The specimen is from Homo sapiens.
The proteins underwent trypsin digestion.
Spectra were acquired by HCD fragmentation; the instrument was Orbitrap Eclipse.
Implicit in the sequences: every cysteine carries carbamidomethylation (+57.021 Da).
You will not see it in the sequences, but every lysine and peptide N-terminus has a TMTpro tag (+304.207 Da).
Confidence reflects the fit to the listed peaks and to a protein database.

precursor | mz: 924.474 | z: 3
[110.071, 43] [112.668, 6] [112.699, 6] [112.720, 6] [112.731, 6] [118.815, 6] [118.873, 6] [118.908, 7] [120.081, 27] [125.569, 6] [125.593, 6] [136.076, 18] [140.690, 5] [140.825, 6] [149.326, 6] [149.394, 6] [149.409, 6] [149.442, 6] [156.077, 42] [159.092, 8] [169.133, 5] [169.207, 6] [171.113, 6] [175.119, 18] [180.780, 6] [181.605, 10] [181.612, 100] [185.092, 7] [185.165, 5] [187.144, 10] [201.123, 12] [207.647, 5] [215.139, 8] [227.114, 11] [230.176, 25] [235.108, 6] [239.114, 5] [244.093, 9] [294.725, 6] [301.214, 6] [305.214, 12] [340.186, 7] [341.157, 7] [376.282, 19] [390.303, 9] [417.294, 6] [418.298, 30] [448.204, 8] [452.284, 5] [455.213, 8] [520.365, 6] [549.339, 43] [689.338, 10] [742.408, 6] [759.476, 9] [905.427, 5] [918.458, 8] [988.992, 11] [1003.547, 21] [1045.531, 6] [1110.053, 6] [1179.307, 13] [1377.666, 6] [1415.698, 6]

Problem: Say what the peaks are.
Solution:
y1 +H: 156.077
y2 +A: 227.114
y3 +N: 341.157
b1 +I: 418.298
b2 +M: 549.339
b4 +PL: 759.476
b6 +ED: 1003.547
b9 +MNE: 1377.666
b14++: 988.992
b15++ +L: 1045.531
b16++ +E: 1110.053
a1: 390.303
PLE internal: 340.186
PLED internal: 455.213
imm(H): 110.071
imm(F): 120.081
intact tag: 305.214

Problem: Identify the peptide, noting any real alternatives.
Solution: IMPLEDMNEFTTHILEVINAH
Match probability: 99%

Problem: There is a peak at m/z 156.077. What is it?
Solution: The peak at m/z 156.077 belongs to y1, i.e. the last residue (H), charge 1+.

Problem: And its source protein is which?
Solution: Replication protein A 32 kDa subunit (RPA2, P15927), residues 146 to 166.

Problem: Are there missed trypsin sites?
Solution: The peptide contains none.